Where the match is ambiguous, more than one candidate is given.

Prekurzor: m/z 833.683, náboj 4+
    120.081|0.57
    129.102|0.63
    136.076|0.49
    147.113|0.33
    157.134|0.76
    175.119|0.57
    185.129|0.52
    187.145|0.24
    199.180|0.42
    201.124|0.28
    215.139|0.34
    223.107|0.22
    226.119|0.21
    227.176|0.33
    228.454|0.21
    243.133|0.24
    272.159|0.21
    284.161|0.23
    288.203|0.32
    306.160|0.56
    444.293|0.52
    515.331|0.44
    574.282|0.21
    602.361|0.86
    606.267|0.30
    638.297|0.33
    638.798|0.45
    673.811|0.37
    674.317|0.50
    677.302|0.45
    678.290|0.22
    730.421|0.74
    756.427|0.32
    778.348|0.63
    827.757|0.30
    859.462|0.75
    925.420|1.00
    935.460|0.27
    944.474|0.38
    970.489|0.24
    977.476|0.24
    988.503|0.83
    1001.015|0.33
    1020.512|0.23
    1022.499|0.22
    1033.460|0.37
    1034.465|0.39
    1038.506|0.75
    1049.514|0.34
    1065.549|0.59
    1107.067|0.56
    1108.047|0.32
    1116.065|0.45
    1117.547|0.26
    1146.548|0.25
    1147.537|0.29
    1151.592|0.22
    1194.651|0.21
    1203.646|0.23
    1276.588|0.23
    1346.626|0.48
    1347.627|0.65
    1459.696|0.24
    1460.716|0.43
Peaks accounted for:
175.12,y1
288.20,y2
444.29,y4
515.33,y5
602.36,y6
730.42,y7
859.46,y8
988.50,y9
201.12,b2
944.47,b17(2+)
1001.02,b18(2+)
1065.55,b19(2+)
1116.07,b20(2+)
970.49,y9-H2O
284.16,b3-H2O
935.46,b17-H2O(2+)
1107.07,b20-H2O(2+)
120.08,immonium F
Leading candidate: LSTLQDIAKDFPRGEESLETLEEQSAGVIR
Reliability: 90%
Alternative assignments: none
PTMs: none
Elemental formula: C143H235N39O52
Calculated monoisotopic mass: 3330.6943 Da
Explained intensity: 34%
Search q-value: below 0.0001
Organism: Homo sapiens
Observed mass: 3330.703 Da
Likely interfering peptide: ERVPYTDDGLEAIIFTAQGDMR [z=3] - y2 306.16, y5 606.27, y6 677.30, y7 778.35, y8 925.42, b9 1033.46, y9 1038.51, b10 1146.55, y10 1151.59, b12 1346.63

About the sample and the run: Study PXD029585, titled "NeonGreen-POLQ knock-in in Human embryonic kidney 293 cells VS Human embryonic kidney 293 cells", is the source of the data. Species sampled: Homo sapiens. The sample: strain: HEK-293T; material: nuclear extract; extract: mNeonGreen-Trap immunoprecipitation. Proteolysis was carried out with trypsin. Fragment spectra were generated by HCD and measured on Orbitrap Exploris 480.